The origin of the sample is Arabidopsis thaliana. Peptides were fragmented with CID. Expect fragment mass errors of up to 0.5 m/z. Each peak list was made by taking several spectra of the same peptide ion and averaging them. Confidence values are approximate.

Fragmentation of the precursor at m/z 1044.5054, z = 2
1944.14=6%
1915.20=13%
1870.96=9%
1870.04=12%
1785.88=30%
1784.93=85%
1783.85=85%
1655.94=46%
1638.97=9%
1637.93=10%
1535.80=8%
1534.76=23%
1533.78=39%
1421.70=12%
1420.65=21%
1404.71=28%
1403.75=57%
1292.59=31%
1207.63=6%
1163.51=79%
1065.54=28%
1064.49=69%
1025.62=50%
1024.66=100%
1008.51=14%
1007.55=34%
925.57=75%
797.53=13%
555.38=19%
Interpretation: (itraq8)-SYIQEVGGSEVSDEER (confidence 99%)
Molecular formula: C80[13C]7H138N23[15N]O35; Explained intensity: 66%; Order not fixed by the main ion series: S1-Y2, G8-D13, E14-R16
Annotation:
1007.55	y9
1064.49	y10
1163.51	y11
1292.59	y12
1420.65	y13
1533.78	y14
555.38	b2
925.57	b5
1024.66	b6
1655.94	b13
1207.63	b9-18
1637.93	b13-18
1008.51	y9 M+1
1025.62	b6 M+1
1065.54	y10 M+1
1421.70	y13 M+1
1534.76	y14 M+1
1638.97	b13-18 M+1